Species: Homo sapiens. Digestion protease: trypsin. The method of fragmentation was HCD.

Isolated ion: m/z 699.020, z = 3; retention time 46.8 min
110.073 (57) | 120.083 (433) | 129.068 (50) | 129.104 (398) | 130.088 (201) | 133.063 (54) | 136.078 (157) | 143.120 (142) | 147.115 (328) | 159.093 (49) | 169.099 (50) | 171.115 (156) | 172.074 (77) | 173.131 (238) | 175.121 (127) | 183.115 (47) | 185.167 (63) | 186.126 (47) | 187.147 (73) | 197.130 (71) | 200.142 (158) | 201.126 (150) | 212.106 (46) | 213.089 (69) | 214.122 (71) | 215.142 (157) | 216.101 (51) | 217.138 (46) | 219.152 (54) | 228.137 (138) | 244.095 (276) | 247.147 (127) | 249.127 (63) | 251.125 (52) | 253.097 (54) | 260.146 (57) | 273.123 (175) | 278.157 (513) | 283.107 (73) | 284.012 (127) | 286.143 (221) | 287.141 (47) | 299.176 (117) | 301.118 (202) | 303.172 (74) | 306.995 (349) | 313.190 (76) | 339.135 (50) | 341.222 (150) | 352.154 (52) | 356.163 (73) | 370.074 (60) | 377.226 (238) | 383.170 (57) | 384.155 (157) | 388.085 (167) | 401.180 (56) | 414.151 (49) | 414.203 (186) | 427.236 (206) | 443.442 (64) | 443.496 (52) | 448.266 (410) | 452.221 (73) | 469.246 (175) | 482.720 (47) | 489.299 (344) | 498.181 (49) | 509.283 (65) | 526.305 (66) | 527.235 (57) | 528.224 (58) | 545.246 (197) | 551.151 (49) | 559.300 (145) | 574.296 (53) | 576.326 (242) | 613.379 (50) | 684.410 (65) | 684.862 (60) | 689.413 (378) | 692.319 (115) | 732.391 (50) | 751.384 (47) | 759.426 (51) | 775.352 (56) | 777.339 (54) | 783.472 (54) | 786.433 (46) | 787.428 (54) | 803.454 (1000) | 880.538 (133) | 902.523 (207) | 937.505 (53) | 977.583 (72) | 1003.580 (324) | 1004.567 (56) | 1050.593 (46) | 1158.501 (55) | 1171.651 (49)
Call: LGDQMFTNGQTVNLQAVMK
Probability: 0.99
Not ruled out: none
Chemical formula: C89H147N25O29S2
Calculated monoisotopic mass: 2094.0238 Da
Protein: DNA-directed RNA polymerase I subunit RPA1 (POLR1A, O95602)
Location: 315-333
Species: Homo sapiens
Measured neutral mass: 2094.038 Da
Order taken from the database: L1-G2, T7-Q10
Peak assignments: y1+ 147.115 | y2+ 278.157 | y3+ 377.226 | y4+ 448.266 | y5+ 576.326 | y6+ 689.413 | y7+ 803.454 | y8+ 902.523 | y9+ 1003.580 | b2+ 171.115 | b3+ 286.143 | b4+ 414.203 | b5+ 545.246 | b6+ 692.319 | y1-H2O+ 129.104 | y1-NH3+ 130.088 | y2-H2O+ 260.146 | y5-NH3+ 559.300 | y7-NH3+ 786.433 | b5-H2O+ 527.235 | b5-NH3+ 528.224 | b7-H2O+ 775.352 | a2+ 143.120 | int(NG) 172.074 | int(TV-CO) 173.131 | int(TV-H2O) 183.115 | int(VN-CO) 186.126 | int(NL-CO) 200.142 | int(TV) 201.126 | int(VN) 214.122 | int(TN) 216.101 | int(NL) 228.137 | int(DQ) 244.095 | int(FT) 249.127 | int(TNG) 273.123 | int(GQT) 287.141 | int(QAV) 299.176 | int(GDQ) 301.118 | int(LQA) 313.190 | int(NLQA) 427.236 | imm(F) 120.083